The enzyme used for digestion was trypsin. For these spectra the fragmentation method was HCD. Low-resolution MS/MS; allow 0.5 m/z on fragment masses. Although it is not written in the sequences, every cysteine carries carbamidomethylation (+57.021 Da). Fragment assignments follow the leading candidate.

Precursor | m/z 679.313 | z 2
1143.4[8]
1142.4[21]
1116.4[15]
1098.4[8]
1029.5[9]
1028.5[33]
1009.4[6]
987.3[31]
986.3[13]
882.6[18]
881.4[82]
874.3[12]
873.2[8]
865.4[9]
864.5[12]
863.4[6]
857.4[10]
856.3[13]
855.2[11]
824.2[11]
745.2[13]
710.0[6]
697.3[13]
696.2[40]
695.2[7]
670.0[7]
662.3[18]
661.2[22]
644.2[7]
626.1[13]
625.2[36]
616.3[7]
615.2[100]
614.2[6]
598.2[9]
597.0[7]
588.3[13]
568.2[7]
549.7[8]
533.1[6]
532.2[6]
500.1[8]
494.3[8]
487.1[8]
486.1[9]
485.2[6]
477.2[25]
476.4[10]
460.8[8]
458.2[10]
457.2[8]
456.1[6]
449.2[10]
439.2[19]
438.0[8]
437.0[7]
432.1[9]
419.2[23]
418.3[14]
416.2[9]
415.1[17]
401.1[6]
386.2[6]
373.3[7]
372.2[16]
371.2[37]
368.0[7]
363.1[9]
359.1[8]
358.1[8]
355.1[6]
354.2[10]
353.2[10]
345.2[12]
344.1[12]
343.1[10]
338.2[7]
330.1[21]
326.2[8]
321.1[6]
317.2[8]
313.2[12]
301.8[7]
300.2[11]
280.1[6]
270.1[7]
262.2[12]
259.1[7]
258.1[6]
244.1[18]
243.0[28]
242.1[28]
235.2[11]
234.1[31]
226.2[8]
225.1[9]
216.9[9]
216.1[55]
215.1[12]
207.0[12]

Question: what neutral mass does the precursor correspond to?
M = (m/z − 1.00728) × 2 = 1356.611 Da.

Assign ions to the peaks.
338.2  y2 +YR
439.2  y3 +T
568.2  y4 +E
625.2  y5 +G
696.2  y6 +A
824.2  y7 +Q
881.4  y8 +G
1028.5  y9 +F
1142.4  y10 +N
216.1  b2 +TN
330.1  b3 +N
477.2  b4 +F
321.1  y2-NH3
863.4  y8-H2O
644.2  b6-H2O
449.2  a4
626.1  y5 isotope
697.3  y6 isotope
882.6  y8 isotope
1029.5  y9 isotope
1143.4  y10 isotope

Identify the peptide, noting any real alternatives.
TNNFGQAGETYR
Match confidence: confident, 99%

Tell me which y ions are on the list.
y2, y3, y4, y5, y6, y7, y8, y9 and y10.

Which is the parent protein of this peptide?
Catalase X (katX, P94377), residues 454 to 465.

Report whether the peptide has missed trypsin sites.
It has none.